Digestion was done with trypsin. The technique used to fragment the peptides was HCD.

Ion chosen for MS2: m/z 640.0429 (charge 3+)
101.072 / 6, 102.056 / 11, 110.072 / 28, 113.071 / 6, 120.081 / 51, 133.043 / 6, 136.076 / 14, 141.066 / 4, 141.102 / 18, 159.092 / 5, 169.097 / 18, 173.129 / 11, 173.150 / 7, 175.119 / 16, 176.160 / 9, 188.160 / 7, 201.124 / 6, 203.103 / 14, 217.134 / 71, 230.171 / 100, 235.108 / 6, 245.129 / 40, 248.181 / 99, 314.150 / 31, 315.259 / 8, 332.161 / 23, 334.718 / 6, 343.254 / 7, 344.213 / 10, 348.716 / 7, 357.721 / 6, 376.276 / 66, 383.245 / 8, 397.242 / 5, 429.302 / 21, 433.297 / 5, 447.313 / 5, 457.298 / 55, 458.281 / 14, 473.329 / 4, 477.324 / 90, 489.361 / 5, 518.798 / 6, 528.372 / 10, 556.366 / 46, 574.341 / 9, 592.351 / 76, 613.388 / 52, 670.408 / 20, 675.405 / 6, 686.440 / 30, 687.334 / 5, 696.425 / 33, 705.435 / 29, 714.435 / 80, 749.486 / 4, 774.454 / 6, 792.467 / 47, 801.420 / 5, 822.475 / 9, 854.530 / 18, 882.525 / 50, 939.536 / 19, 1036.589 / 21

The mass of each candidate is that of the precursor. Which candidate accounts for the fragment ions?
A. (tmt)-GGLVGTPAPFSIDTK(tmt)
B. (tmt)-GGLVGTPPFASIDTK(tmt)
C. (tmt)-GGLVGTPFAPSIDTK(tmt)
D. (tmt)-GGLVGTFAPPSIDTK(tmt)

The peptide is (tmt)-GGLVGTPAPFSIDTK(tmt) (A). Per candidate, the matched b and y ions number 14 for A, 10 for B, 10 for C and 10 for D.

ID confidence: confident
Ion assignments:
F immonium: 120.08
PA-CO internal: 141.10
PA internal: 169.10
SI-CO internal: 173.13
SI internal: 201.12
PF-CO internal: 217.13
intact tag: 230.17
FS internal: 235.11
PF internal: 245.13
PFS-H2O internal: 314.15
PFS internal: 332.16
b2: 344.21
y1: 376.28
a3: 429.30
b3: 457.30
y2: 477.32
y7^2: 518.80
a4: 528.37
b4: 556.37
y3-H2O: 574.34
y3: 592.35
b5: 613.39
a6: 686.44
b6-H2O: 696.43
y4: 705.44
b6: 714.44
y5-H2O: 774.45
y5: 792.47
a8: 854.53
b8: 882.53
y6: 939.54
y7: 1036.59